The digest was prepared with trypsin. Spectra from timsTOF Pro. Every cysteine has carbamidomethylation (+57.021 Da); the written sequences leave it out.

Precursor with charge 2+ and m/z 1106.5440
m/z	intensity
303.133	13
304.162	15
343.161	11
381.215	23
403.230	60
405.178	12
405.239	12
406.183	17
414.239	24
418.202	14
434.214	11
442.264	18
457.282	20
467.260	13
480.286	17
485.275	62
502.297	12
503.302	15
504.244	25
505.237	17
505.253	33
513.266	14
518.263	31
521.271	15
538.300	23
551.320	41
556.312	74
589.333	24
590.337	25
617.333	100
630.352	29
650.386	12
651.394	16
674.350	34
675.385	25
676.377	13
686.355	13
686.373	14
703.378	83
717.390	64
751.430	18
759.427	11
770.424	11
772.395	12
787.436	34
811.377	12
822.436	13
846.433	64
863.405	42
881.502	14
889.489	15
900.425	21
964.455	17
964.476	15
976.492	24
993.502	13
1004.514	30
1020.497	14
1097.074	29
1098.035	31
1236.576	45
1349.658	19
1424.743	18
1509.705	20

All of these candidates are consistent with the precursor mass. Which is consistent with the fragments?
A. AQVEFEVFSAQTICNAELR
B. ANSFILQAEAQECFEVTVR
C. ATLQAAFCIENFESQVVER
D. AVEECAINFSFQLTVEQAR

C, that is, ATLQAAFCIENFESQVVER. Count the b and y ions that match: 2 for A, 0 for B, 17 for C and 2 for D.

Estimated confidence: confident
Assignments: 304.162 = y2, 403.230 = y3, 502.297 = y4, 630.352 = y5, 717.390 = y6, 846.433 = y7, 993.502 = y8, 1236.576 = y10, 1349.658 = y11, 1509.705 = y12, 1020.497 = y17++, 414.239 = b4, 485.275 = b5, 556.312 = b6, 703.378 = b7, 863.405 = b8, 976.492 = b9, 467.260 = b5-H2O, 538.300 = b6-H2O, 686.355 = b7-NH3, 675.385 = a7, 1098.035 = precursor-NH3++
Apparently also in the isolation window: VGFEAIGLTDSQLQTVAVYAK [z=2] - 381.215 = y3, 504.244 = b5, 551.320 = y5, 617.333 = b6, 650.386 = y6, 674.350 = b7, 751.430 = y7, 787.436 = b8